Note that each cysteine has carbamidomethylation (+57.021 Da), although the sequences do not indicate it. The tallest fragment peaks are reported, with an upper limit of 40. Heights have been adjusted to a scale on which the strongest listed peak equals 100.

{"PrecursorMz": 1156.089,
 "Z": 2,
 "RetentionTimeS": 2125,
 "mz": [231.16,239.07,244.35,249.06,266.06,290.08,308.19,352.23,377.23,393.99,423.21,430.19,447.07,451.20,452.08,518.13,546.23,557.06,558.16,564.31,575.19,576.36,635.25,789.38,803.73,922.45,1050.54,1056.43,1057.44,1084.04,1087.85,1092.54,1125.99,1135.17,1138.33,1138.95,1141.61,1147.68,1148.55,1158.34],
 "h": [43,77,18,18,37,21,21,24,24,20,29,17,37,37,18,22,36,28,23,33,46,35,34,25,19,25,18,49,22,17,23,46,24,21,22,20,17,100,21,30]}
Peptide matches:
1) HTLVIATADHTTGGFTIGANGEK (high)
Modified residues: none; Calculated monoisotopic mass: 2310.1604 Da; Backbone bonds with an ion: 11 of 22; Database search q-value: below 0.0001; Species: Bacillus subtilis; Measured neutral mass: 2310.163 Da; Order not shown by the fragments: T7-D9, H10-T12, G13-I17, N20-K23
Marked peaks: {"239.07": "b2", "352.23": "b3", "423.21": "a4", "430.19": "y4-NH3", "447.07": "y4", "451.20": "b4", "518.13": "y5", "546.23": "b5-H2O", "564.31": "b5", "575.19": "y6", "635.25": "b6", "789.38": "y8 or b8-H2O", "922.45": "b9", "1050.54": "y11", "1087.85": "y22++"}

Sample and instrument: The origin of the sample is Bacillus subtilis subsp. subtilis NCIB 3610 = ATCC 6051 = DSM 10. Proteolysis: trypsin. Fragmentation was carried out by HCD. Fragment m/z values are accurate only to about 0.5.